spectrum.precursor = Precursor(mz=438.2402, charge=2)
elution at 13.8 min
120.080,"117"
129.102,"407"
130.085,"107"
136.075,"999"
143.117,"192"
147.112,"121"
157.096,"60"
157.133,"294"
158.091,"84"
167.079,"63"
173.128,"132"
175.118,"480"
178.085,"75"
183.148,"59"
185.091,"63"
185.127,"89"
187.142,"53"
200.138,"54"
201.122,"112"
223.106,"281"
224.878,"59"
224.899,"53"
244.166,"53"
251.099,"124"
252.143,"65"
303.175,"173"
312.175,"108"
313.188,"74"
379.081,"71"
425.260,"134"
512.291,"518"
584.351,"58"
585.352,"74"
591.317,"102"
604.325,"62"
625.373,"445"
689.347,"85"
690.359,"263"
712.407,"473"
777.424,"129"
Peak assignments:
136.075 immonium Y
158.091 y1-NH3
173.128 int SL-CO
175.118 y1
201.122 int SL
223.106 a2
251.099 b2
312.175 y2
313.188 y5++
425.260 y3
512.291 y4
625.373 y5
712.407 y6
Plausible peptides:
1) YSLSIHR	99%
Chemical formula: C39H62N12O11 | Explained intensity: 57% | Order taken from the database: none

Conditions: Origin (species): Arabidopsis thaliana. The sample: material: anthers; time: flower stage 12-15; extract: immunoprecipitate. Protease: trypsin. These are HCD spectra acquired on LTQ.